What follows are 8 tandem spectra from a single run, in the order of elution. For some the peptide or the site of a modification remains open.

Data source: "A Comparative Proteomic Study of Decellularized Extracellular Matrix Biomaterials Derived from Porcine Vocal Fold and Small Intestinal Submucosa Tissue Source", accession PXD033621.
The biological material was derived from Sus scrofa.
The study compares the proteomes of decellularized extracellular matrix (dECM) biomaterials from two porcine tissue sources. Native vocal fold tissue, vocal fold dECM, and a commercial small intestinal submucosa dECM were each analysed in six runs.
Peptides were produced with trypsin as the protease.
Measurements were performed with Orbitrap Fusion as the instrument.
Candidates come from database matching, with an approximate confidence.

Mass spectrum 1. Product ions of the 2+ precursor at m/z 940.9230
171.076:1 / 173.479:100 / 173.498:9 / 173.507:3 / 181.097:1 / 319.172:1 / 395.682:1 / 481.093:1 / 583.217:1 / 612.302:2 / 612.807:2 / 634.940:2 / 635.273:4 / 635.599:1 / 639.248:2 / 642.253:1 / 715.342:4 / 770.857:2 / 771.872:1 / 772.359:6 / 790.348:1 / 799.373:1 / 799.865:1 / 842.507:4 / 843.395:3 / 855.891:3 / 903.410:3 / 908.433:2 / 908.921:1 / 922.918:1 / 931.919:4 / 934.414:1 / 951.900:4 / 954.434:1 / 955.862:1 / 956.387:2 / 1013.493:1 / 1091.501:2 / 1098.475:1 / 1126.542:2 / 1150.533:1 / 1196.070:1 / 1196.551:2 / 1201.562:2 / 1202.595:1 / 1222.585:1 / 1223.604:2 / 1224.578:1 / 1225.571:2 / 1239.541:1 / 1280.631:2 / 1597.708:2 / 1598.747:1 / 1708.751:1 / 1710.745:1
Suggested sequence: GP[Oxidation]P[Oxidation]GP[Oxidation]M[Oxidation]GPP[Oxidation]GLAGPP[Oxidation]GESGR
How sure: fair, 70%
Competing matches: something else, speculative, 30%
Peaks accounted for: b2 171.076, y3 319.172, b6-H2O 583.217, y13(2+) 612.302, y13(2+) 13C 612.807, y7 715.342, y16(2+) 770.857, y8 772.359, y17-H2O(2+) 790.348, y17(2+) 799.373, y9 843.395, y18(2+) 855.891, y19-H2O(2+) 903.410, precursor-CH4SO(2+) 908.921, precursor-H2O(2+) 931.919, y11 1013.493, b12-H2O 1091.501, y12 1126.542, y13 1223.604, y14 1280.631, y17 1597.708, y18 1710.745

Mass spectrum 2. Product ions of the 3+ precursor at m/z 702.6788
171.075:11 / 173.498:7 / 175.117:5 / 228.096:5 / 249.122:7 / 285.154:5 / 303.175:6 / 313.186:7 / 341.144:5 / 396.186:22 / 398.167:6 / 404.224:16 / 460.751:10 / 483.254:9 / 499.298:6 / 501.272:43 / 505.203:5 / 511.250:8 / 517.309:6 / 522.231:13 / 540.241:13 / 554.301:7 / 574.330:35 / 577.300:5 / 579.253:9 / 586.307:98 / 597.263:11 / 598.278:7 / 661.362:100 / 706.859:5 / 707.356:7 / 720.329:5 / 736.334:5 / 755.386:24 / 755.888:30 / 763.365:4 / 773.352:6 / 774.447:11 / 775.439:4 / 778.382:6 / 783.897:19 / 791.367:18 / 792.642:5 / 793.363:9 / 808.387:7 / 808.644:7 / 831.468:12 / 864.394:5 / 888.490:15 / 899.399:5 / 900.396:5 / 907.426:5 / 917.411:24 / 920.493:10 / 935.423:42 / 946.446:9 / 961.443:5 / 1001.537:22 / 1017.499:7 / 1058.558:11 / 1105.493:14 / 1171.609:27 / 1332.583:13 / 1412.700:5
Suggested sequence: GSP[Oxidation]GPQGPP[Oxidation]GAP[Oxidation]GP[Oxidation]GGISGITGAR
How sure: fair, 65%
Competing matches: something else, speculative, 35%
Peaks accounted for: P[Oxidation]G internal 171.075, y1 175.117, GP[Oxidation]G internal 228.096, y3 303.175, P[Oxidation]GP[Oxidation]G internal 341.144, P[Oxidation]GPQ internal 396.186, P[Oxidation]GP[Oxidation]GG internal 398.167, y4 404.224, y5-H2O 499.298, y11(2+) 501.272, P[Oxidation]GP[Oxidation]GGI internal 511.250, y5 517.309, b6-H2O 522.231, b6 540.241, y6 574.330, y13-H2O(2+) 577.300, b7-H2O 579.253, y13(2+) 586.307, b7 597.263, y7 661.362, y16(2+) 706.859, y16(2+) 13C 707.356, y17(2+) 755.386, y17(2+) 13C 755.888, y8 774.447, y18(2+) 783.897, y9 831.468, y10 888.490, a11 907.426, b11-H2O 917.411, b11 935.423, y11 1001.537, y12 1058.558, b13 1105.493, y13 1171.609, b16 1332.583, y16 1412.700

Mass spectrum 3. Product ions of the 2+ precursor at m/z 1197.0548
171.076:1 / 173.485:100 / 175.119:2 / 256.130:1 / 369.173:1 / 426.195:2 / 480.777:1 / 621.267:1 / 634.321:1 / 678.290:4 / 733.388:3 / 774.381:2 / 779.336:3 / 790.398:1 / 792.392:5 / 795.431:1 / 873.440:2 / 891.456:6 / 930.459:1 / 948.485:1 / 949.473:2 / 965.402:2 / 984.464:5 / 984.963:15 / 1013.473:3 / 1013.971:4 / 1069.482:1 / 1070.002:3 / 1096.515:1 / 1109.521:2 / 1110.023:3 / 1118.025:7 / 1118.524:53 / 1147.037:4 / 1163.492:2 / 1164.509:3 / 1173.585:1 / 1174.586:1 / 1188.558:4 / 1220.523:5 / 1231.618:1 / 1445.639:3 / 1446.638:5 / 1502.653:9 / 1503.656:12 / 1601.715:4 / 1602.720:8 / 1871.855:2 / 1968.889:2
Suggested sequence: TGPP[Oxidation]GPP[Oxidation]GVVGPQGPTGETGP[Oxidation]M[Oxidation]GER
How sure: fair, 70%
Competing matches: something else, speculative, 30%
Peaks accounted for: y1 175.119, b3 256.130, b4 369.173, b5 426.195, y5 621.267, y6 678.290, b9-H2O 774.381, y7 779.336, b9 792.392, b10-H2O 873.440, b10 891.456, b11-H2O 930.459, b11 948.485, y9 965.402, y20(2+) 984.464, y22(2+) 1069.482, y23-NH3(2+) 1109.521, y23-NH3(2+) 13C 1110.023, y23(2+) 1118.025, y11 1163.492, b13 1173.585, b13 13C 1174.586, precursor-NH3(2+) 1188.558, y12 1220.523, y14 1445.639, y14 13C 1446.638, y15 1502.653, y15 13C 1503.656, y16 1601.715

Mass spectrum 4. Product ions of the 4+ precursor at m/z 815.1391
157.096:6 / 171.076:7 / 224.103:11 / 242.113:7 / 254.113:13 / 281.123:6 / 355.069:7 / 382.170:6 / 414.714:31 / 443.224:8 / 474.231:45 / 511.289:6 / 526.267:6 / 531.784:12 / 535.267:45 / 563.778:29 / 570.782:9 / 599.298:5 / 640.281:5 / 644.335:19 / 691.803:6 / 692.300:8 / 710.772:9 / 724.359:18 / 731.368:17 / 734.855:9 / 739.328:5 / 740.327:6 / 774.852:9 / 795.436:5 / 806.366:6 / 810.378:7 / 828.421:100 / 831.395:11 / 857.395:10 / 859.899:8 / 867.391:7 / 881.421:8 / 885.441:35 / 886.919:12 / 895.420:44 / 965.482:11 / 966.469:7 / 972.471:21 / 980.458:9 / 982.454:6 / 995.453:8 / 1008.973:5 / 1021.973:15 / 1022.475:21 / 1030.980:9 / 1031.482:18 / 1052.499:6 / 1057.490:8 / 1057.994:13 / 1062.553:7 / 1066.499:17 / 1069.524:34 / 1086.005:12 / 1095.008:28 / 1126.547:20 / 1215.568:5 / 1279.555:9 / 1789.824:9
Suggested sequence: GPSGP[Oxidation]P[Oxidation]GPDGNKGEP[Oxidation]GVLGAP[Oxidation]GTAGPSGPSGLP[Oxidation]GER
How sure: speculative, 15%
Competing matches: GPSGPP[Oxidation]GP[Oxidation]DGNKGEP[Oxidation]GVLGAP[Oxidation]GTAGPSGPSGLP[Oxidation]GER, speculative, 15%; something else, fair, 70%
Peaks accounted for (first sequence): GV internal 157.096, GP[Oxidation] internal 171.076, b3-H2O 224.103, b3 242.113, b4-H2O 281.123, y8(2+) 414.714, y9(2+) 443.224, y4 474.231, P[Oxidation]GVLGA internal 511.289, y11-H2O(2+) 526.267, y11(2+) 535.267, y12(2+) 563.778, y13(2+) 599.298, b14(2+) 640.281, y6 644.335, y7 731.368, y16(2+) 734.855, b17(2+) 774.852, y8 828.421, b18(2+) 831.395, b19(2+) 859.899, y9 885.441, b20(2+) 895.420, y10 972.471, b22(2+) 980.458, b23-H2O(2+) 1021.973, b23-NH3(2+) 1022.475, b23(2+) 1030.980, b23(2+) 13C 1031.482, y11-NH3 1052.499, b24-H2O(2+) 1057.490, b24-NH3(2+) 1057.994, b24(2+) 1066.499, y11 1069.524, b25-H2O(2+) 1086.005, b25(2+) 1095.008, y12 1126.547, b28(2+) 1215.568, b14 1279.555, b20 1789.824

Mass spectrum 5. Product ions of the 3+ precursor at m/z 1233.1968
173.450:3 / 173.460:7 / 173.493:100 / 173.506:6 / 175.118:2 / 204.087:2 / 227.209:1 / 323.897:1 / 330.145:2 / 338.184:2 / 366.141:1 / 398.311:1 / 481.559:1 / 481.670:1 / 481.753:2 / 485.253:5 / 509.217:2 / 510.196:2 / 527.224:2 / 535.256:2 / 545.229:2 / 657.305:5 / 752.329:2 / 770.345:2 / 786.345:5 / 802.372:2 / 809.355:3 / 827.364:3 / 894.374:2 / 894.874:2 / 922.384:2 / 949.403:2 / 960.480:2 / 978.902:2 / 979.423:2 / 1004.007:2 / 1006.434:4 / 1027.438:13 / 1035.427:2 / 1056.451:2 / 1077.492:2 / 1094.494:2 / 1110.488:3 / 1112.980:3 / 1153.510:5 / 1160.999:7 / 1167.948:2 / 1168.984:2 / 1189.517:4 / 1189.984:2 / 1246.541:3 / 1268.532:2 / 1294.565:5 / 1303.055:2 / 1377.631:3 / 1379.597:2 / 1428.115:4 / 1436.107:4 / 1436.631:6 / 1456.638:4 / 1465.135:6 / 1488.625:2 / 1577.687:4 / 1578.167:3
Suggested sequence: GSQGSQGP[Oxidation]AGPP[Oxidation]GP[Oxidation]PGPP[Oxidation]GPP[Oxidation]GPSGGGYDFGYEGDFYR
How sure: speculative, 30%
Competing matches: GSQGSQGPAGP[Oxidation]P[Oxidation]GP[Oxidation]PGPPGP[Oxidation]P[Oxidation]GPSGGGYDFGYEGDFYR, speculative, 25%; GSQGSQGPAGPP[Oxidation]GP[Oxidation]P[Oxidation]GPPGP[Oxidation]P[Oxidation]GPSGGGYDFGYEGDFYR, speculative, 10%; something else, speculative, 35%
Peaks accounted for (first sequence): y1 175.118, b4 330.145, y2 338.184, y3 485.253, b6-H2O 527.224, PP[Oxidation]GP[Oxidation]PG internal 535.256, b6 545.229, y5 657.305, b9 786.345, y17(2+) 922.384, y7 949.403, y18(2+) 978.902, y8 1006.434, y19(2+) 1027.438, b13 1110.488, y9 1153.510, y22(2+) 1160.999, y23(2+) 1189.517, y10 1268.532, y25(2+) 1294.565, b16 1377.631, y27(2+) 1379.597, y28(2+) 1428.115, y29(2+) 1456.638, y12 1488.625

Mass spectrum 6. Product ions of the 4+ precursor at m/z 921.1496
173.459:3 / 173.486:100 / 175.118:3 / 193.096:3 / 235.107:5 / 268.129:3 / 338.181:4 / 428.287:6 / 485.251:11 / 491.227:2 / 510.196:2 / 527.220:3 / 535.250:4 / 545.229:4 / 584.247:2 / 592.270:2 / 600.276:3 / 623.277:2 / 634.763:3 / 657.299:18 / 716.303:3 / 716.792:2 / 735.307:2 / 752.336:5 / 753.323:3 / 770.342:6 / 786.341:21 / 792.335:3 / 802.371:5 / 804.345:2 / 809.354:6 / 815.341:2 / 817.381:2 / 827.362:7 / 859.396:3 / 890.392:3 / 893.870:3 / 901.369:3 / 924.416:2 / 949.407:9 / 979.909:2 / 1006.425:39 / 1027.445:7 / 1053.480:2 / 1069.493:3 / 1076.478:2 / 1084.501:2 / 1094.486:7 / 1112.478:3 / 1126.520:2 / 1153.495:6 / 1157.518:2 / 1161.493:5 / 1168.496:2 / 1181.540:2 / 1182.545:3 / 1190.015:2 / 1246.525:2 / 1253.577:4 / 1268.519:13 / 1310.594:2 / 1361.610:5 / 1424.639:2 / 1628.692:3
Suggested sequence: GSQGSQGPAGPP[Oxidation]GPP[Oxidation]GPP[Oxidation]GPP[Oxidation]GPSGGGYDFGYEGDFYR
How sure: fair, 70%
Competing matches: something else, speculative, 30%
Peaks accounted for: y1 175.118, GPP[Oxidation] internal 268.129, y2 338.181, y3 485.251, b6-H2O 527.220, PP[Oxidation]GPP[Oxidation]G internal 535.250, b6 545.229, b7-H2O 584.247, y4 600.276, y10(2+) 634.763, y5 657.299, b9-H2O 752.336, b9-NH3 753.323, b9 770.342, y6 786.341, b10-H2O 809.354, b10 827.362, y16(2+) 893.870, b11 924.416, y7 949.407, y8 1006.425, b13-H2O 1076.478, b13 1094.486, y9 1153.495, y10 1268.519, b16 1361.610

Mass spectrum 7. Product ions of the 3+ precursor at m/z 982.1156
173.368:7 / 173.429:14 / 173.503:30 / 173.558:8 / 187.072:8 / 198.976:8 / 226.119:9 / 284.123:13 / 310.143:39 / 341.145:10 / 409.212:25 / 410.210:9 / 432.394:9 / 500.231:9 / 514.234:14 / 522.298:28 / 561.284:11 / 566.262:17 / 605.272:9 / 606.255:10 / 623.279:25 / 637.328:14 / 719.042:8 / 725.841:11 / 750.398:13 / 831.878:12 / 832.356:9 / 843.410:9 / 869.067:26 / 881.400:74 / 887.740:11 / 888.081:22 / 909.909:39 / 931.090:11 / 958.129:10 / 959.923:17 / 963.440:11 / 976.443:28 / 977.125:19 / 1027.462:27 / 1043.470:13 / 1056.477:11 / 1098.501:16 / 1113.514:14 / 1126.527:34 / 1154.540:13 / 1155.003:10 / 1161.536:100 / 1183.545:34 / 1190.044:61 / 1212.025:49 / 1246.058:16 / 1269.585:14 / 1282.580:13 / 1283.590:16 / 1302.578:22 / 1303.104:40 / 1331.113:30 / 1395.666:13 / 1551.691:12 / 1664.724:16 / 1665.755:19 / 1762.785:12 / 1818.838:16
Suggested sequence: no peptide assigned

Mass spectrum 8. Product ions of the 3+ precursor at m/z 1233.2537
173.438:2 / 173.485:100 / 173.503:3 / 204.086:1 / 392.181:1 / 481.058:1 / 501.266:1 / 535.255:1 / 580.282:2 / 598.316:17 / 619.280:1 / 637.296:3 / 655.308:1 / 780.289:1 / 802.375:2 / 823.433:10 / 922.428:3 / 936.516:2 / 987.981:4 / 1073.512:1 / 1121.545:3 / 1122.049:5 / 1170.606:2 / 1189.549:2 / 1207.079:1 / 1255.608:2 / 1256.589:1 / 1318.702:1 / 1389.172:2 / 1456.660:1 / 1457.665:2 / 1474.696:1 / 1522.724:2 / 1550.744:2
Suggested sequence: TGDAGPVGPP[Oxidation]GPP[Oxidation]GP[Oxidation]PGP[Oxidation]PGPPSGGFDFSFLPQPPQEK
How sure: speculative, 10%
Competing matches: TGDAGPVGPP[Oxidation]GP[Oxidation]PGPP[Oxidation]GP[Oxidation]PGPPSGGFDFSFLPQPPQEK, speculative, 10%; TGDAGPVGPP[Oxidation]GP[Oxidation]PGP[Oxidation]PGPP[Oxidation]GPPSGGFDFSFLPQPPQEK, speculative, 10%; something else, fair, 70%
Peaks accounted for (first sequence): y4 501.266, PP[Oxidation]GPP[Oxidation]G internal 535.255, b7-H2O 580.282, y5 598.316, b8-H2O 637.296, b8 655.308, y7 823.433, b11 922.428, y8 936.516, y18(2+) 987.981, y21(2+) 1121.545, y21(2+) 13C 1122.049, y10 1170.606, b14 1189.549, b17 1456.660, b17 13C 1457.665, y31(2+) 1550.744